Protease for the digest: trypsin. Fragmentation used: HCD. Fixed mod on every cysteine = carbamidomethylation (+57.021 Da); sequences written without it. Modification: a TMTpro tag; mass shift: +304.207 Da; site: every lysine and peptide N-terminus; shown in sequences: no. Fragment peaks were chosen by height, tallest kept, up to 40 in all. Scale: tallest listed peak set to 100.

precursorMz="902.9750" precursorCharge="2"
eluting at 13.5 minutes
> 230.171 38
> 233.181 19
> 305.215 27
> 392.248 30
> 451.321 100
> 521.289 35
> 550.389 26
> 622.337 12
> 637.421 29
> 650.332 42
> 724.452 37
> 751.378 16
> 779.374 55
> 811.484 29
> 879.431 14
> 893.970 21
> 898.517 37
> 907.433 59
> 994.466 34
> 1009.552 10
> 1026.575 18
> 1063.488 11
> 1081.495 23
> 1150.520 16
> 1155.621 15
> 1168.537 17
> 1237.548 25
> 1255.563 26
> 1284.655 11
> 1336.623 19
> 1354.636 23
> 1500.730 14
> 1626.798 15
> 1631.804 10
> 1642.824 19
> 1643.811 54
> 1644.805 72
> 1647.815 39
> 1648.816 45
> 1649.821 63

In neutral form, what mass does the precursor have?
Using (m/z − 1.00728) × 2, the mass is 1803.935 Da.

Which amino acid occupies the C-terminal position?
Lysine, i.e. K.

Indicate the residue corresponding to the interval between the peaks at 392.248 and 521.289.
A residue mass of 129.043, that of glutamate (E), matches the observed gap of 129.041.

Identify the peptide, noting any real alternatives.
{"SEEEQSSSSVK": 0.99}

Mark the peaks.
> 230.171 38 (unknown)
> 233.181 19 (unknown)
> 305.215 27 (whole tag)
> 392.248 30 (b1)
> 451.321 100 (y1)
> 521.289 35 (b2)
> 550.389 26 (y2)
> 622.337 12 (a3)
> 637.421 29 (y3)
> 650.332 42 (b3)
> 724.452 37 (y4)
> 751.378 16 (a4)
> 779.374 55 (b4)
> 811.484 29 (y5)
> 879.431 14 (unknown)
> 893.970 21 (p-H2O^2)
> 898.517 37 (y6)
> 907.433 59 (b5)
> 994.466 34 (b6)
> 1009.552 10 (y7-NH3)
> 1026.575 18 (y7)
> 1063.488 11 (b7-H2O)
> 1081.495 23 (b7)
> 1150.520 16 (b8-H2O)
> 1155.621 15 (y8)
> 1168.537 17 (b8)
> 1237.548 25 (b9-H2O)
> 1255.563 26 (b9)
> 1284.655 11 (y9)
> 1336.623 19 (b10-H2O)
> 1354.636 23 (b10)
> 1500.730 14 (unknown)
> 1626.798 15 (unknown)
> 1631.804 10 (unknown)
> 1642.824 19 (unknown)
> 1643.811 54 (unknown)
> 1644.805 72 (unknown)
> 1647.815 39 (unknown)
> 1648.816 45 (unknown)
> 1649.821 63 (unknown)

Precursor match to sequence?
Using the theoretical m/z of 902.9746, one obtains an error of +0.4 ppm.